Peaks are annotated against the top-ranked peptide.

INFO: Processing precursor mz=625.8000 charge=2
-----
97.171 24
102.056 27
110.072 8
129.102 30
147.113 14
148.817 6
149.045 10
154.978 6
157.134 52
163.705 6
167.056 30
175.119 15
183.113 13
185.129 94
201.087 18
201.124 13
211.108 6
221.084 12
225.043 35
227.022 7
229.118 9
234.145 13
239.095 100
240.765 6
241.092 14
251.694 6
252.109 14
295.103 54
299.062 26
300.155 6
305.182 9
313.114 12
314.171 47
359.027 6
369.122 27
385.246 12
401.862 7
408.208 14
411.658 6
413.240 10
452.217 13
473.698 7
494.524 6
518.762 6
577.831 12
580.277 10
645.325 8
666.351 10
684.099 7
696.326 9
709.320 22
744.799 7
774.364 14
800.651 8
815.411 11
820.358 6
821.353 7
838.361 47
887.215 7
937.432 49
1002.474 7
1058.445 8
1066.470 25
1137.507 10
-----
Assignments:
y1 147.113
y2 234.145
y3 305.182
y4 452.217
y5 580.277
y6 709.320
y7 838.361
y8 937.432
y9 1066.470
y10 1137.507
b2 185.129
b3 314.171
b4 413.240
y1-H2O 129.102
y6-CH4SO 645.325
y7-CH4SO 774.364
y7-H2O 820.358
y9-CH4SO 1002.474
a2 157.134
a4 385.246
int AEV 300.155
immonium E 102.056
Candidate: LAEVEEQM(ox)ASK, probability 99%
Mods: oxidation on M8
Calculated mass: 1249.5860 Da
Intensity explained: 46%
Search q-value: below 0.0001
Species: Drosophila melanogaster
Order not shown by the fragments: none

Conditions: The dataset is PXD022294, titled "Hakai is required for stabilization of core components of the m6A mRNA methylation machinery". The sample originates from Drosophila melanogaster. Enzyme: trypsin. The spectra come from Q Exactive Plus, and fragmentation was by HCD.